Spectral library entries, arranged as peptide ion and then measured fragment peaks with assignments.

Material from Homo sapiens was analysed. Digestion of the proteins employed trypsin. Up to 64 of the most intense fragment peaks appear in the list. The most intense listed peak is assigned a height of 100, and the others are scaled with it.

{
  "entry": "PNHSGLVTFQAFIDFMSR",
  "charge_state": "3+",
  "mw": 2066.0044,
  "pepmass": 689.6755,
  "peaks": {"169.135": 6.19, "175.119": [7.63, "y1"], "191.400": 5.84, "215.129": 6.98, "219.175": 38.40, "221.130": 6.51, "230.625": 5.69, "245.132": 6.34, "247.132": 6.71, "249.129": 9.74, "262.151": [6.38, "y2"], "276.138": [11.54, "int(FQ)"], "291.245": 6.45, "394.710": [11.67, "b8-H2O++"], "403.717": [10.35, "b8++"], "454.040": 7.90, "468.238": [7.34, "b9-H2O++"], "540.268": [50.78, "y4"], "548.768": [8.65, "y9-H2O++"], "606.302": [22.20, "b6"], "655.292": [48.27, "y5"], "705.368": [20.07, "b7"], "768.372": [67.97, "y6"], "788.405": [13.77, "b8-H2O"], "789.430": 7.58, "790.421": 10.29, "806.421": [18.25, "b8"], "915.439": [66.26, "y7"], "953.493": [12.67, "b9"], "986.474": [100.00, "y8"], "1097.514": [7.26, "y9-NH3"], "1114.541": [7.34, "y9"], "1131.698": 8.29, "1152.594": [21.03, "b11"]}
}
ID confidence: 0.99

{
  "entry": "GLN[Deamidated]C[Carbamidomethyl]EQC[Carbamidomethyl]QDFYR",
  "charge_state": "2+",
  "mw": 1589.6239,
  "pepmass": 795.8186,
  "peaks": {"143.119": [47.53, "a2"], "155.083": 8.72, "159.078": 5.62, "171.078": 4.78, "171.114": [14.94, "b2"], "175.120": [30.13, "y1"], "179.050": 10.55, "201.125": [4.10, "int(LN[Deamidated]-CO)"], "203.104": 13.11, "229.121": [4.11, "int(LN[Deamidated])"], "231.098": 6.60, "248.072": [22.51, "int(N[Deamidated]C[Carbamidomethyl]-CO)"], "276.067": [25.34, "int(N[Deamidated]C[Carbamidomethyl])"], "300.157": 3.57, "314.101": 7.61, "326.174": 6.68, "333.089": 4.51, "338.183": [19.20, "y2"], "340.152": 4.28, "388.170": 7.39, "405.111": [13.15, "int(N[Deamidated]C[Carbamidomethyl]E)"], "418.144": [6.05, "int(C[Carbamidomethyl]EQ)"], "422.133": 5.47, "430.244": 6.88, "446.174": [3.64, "b4"], "485.255": [36.74, "y3"], "502.165": 7.24, "507.250": 5.78, "600.281": [36.79, "y4"], "612.311": 17.19, "653.268": 5.63, "653.758": 5.41, "665.326": 3.34, "670.332": 4.10, "702.260": [6.66, "y10-NH3++"], "710.773": [9.52, "y10++"], "711.303": 4.91, "715.312": 8.50, "716.335": 5.39, "728.340": [33.69, "y5"], "782.416": 4.60, "787.384": 4.50, "820.441": 17.43, "888.372": [100.00, "y6"], "907.470": 10.30, "994.504": 15.67, "998.417": [6.35, "y7-H2O"], "999.403": [27.49, "y7-NH3"], "1002.483": 3.40, "1016.428": [80.47, "y7"], "1047.463": 3.48, "1065.545": 23.08, "1090.556": 3.37, "1127.464": [22.51, "y8-H2O"], "1145.477": [66.60, "y8"], "1200.580": 5.15, "1228.604": 31.67, "1305.498": [17.00, "y9"], "1341.693": 4.26, "1420.538": [37.74, "y10"], "1421.517": 21.77, "1486.742": 5.33, "1571.772": 19.43, "1588.803": 64.70}
}
ID confidence: 0.99